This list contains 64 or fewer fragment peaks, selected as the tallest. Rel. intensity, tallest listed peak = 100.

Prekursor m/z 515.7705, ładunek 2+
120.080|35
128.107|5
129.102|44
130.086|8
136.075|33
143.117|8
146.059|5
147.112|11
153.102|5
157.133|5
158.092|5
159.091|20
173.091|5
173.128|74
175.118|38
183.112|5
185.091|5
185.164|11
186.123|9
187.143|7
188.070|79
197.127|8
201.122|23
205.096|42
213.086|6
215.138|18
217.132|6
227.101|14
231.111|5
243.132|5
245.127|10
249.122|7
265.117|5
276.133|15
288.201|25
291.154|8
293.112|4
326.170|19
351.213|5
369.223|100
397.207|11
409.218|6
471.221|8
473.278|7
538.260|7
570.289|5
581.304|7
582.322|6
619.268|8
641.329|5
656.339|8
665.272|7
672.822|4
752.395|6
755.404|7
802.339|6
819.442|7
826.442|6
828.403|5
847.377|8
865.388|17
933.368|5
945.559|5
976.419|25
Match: GKPFPEVAW, moderate
Assignments:
imm F	120.08
imm W	159.09
b2	186.12
y1	205.10
y2	276.13
b6	656.34
b7	755.40
b8	826.44

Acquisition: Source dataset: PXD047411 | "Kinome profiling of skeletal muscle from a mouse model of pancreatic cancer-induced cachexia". Species of origin: Mus musculus. Experimental condition: strain: C57BL/6J; material: quadriceps muscle; extract: multiplexed kinase inhibitor bead enrichment. Digestion enzyme: trypsin. Acquired on Q Exactive HF with HCD.